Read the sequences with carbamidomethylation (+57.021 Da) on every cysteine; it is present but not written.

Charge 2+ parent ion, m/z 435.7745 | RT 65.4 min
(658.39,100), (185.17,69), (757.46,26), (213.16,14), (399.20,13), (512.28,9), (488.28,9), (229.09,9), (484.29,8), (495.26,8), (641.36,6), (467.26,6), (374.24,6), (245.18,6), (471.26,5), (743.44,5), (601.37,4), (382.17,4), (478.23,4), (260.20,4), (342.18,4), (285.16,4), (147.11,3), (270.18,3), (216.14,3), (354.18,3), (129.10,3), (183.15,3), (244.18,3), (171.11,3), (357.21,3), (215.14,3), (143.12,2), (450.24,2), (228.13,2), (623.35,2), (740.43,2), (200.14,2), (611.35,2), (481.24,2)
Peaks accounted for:
m/z 147.11: y1
m/z 260.20: y2
m/z 374.24: y3
m/z 488.28: y4
m/z 601.37: y5
m/z 658.39: y6
m/z 757.46: y7
m/z 213.16: b2
m/z 270.18: b3
m/z 611.35: b6
m/z 129.10: y1-H2O
m/z 357.21: y3-NH3
m/z 471.26: y4-NH3
m/z 641.36: y6-NH3
m/z 740.43: y7-NH3
m/z 185.17: a2
m/z 143.12: int GL-CO
m/z 171.11: int GL
m/z 200.14: int LN-CO
m/z 228.13: int LN
m/z 229.09: int NN
m/z 285.16: int GLN
m/z 342.18: int LNN
m/z 399.20: int GLNN
Sequence: IVGLNNIK
P(correct): 99%
Precursor error: +1.1 ppm | Intensity explained: 81% | Cleavages seen: 7 of 7 | From protein: Ubiquitin carboxyl-terminal hydrolase 39 (USP39, Q53GS9) | Residues: 224-231 | Observed mass: 869.534 Da | Order not shown by the fragments: none

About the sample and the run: Species: Homo sapiens. Fragmentation type: HCD.